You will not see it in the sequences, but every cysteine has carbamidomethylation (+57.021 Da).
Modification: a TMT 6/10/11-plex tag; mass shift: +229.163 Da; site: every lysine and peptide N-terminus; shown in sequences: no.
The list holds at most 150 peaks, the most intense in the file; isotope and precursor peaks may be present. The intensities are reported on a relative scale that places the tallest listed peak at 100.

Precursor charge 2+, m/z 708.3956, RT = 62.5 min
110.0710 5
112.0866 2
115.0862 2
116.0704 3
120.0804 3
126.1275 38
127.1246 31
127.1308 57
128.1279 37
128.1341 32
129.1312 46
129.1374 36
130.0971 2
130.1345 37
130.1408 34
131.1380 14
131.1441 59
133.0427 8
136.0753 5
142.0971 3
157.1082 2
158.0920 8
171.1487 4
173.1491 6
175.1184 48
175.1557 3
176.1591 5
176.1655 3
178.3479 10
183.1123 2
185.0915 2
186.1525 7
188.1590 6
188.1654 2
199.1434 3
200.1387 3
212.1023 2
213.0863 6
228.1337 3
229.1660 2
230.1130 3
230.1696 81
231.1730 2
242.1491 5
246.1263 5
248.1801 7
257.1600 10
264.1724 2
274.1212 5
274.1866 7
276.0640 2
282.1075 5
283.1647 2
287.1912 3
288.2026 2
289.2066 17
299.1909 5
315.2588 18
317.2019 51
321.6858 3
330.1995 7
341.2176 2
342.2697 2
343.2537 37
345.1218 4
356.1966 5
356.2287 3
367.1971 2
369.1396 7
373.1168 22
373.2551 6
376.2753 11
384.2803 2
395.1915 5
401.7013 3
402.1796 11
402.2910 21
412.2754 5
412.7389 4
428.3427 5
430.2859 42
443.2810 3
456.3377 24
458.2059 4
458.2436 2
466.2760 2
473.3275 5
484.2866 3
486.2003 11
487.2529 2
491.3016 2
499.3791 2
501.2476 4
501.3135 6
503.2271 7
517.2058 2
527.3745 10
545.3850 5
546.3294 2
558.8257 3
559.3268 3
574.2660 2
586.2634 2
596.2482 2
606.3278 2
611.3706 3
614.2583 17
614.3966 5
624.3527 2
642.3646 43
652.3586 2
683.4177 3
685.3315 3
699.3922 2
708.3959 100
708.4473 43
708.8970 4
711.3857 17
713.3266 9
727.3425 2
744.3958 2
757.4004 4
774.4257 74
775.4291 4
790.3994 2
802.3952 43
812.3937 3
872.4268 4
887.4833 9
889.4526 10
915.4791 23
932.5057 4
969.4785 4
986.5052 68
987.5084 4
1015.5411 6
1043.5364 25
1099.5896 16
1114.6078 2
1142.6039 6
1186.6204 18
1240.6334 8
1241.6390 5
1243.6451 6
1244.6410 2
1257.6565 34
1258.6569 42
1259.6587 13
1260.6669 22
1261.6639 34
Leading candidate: SLPDCLQVVR
Chance of being right: 99%
Runners-up: none
Modified residues: only the fixed ones; Elemental formula: C58[13C]4H107N16[15N]O18S; Explained intensity: 70%; Bonds covered: 9 of 9; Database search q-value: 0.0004; Precursor neutral mass: 1414.777 Da; Specificity: one end was not made by the enzyme; Order taken from the database: none
Ion assignments: 175.1184 [y1], 274.1866 [y2], 373.2551 [y3], 501.3135 [y4], 614.3966 [y5], 774.4257 [y6], 889.4526 [y7], 986.5052 [y8], 1099.5896 [y9], 317.2019 [b1], 430.2859 [b2], 642.3646 [b4], 802.3952 [b5], 915.4791 [b6], 1043.5364 [b7], 1142.6039 [b8], 157.1082 [y1-H2O], 158.0920 [y1-NH3], 257.1600 [y2-NH3], 356.2287 [y3-NH3], 484.2866 [y4-NH3], 299.1909 [y5-NH3²⁺], 757.4004 [y6-NH3], 872.4268 [y7-NH3], 969.4785 [y8-NH3], 412.2754 [b2-H2O], 624.3527 [b4-H2O], 289.2066 [a1], 402.2910 [a2], 887.4833 [a6], 1015.5411 [a7], 1114.6078 [a8], 699.3922 [precursor-H2O²⁺], 708.3959 [precursor²⁺], 171.1487 [int. VV-CO], 185.0915 [int. PD-CO], 199.1434 [int. VV], 200.1387 [int. QV-CO], 213.0863 [int. PD], 228.1337 [int. QV], 242.1491 [int. LQ], 246.1263 [int. CL-CO], 274.1212 [int. CL], 276.0640 [int. DC], 341.2176 [int. LQV], 373.1168 [int. PDC], 402.1796 [int. CLQ], 486.2003 [int. LPDC], 501.2476 [int. CLQV], 517.2058 [int. DCLQ], 614.2583 [int. PDCLQ], 713.3266 [int. PDCLQV], 112.0866 [Imm-R-NH3], 133.0427 [Imm-C(cam)], 230.1696 [whole tag], 126.1275 [reporter ion], 127.1246 [reporter ion], 127.1308 [reporter ion], 128.1279 [reporter ion], 128.1341 [reporter ion], 129.1312 [reporter ion], 129.1374 [reporter ion], 130.1345 [reporter ion], 130.1408 [reporter ion], 131.1380 [reporter ion], 131.1441 [reporter ion], 231.1730 [whole tag iso1], 708.8970 [precursor²⁺ iso1], 775.4291 [y6 iso1], 987.5084 [y8 iso1]

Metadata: Species listed for the study: Homo sapiens and Mus musculus. The proteins had been digested by trypsin. Fragmentation: HCD; instrument: LTQ Orbitrap.